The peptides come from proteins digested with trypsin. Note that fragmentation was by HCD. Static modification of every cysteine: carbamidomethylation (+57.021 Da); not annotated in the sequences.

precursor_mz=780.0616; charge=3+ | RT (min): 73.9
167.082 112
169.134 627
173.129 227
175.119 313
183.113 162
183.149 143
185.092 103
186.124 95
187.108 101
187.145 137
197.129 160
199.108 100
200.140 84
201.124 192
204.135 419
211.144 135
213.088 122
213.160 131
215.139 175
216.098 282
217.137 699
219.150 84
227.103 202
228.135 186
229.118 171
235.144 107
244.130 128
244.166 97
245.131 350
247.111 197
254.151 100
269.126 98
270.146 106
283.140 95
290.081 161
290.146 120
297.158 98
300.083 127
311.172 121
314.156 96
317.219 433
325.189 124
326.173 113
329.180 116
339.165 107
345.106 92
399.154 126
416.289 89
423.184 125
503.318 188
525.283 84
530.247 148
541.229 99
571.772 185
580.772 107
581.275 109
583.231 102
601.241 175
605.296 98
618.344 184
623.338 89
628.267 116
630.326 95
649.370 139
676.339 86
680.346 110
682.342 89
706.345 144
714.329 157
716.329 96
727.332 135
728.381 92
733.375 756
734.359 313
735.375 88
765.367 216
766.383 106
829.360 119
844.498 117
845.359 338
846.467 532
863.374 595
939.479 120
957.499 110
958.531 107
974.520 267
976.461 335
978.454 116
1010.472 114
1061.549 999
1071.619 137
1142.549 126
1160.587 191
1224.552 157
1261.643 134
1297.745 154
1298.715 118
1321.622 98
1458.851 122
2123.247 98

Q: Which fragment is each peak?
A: y10 1061.549 | y7 733.375 | a2 217.137 | b9 863.374 | y8 846.467 | y3 317.219 | y2 204.135 | b2 245.131 | b9-H2O 845.359 | b10 976.461 | y9 974.520 | y5 503.318 | y6 618.344 | y12 1261.643 | int. GSV 244.130 | int. SQI-H2O 311.172 | int. SQI 329.180 | y9-NH3 957.499 | y2-NH3 187.108 | b3-H2O 314.156 | y2-H2O 186.124 | y4 416.289

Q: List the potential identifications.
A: LMSACGGSVLTTVSQIDDSVLGK 99%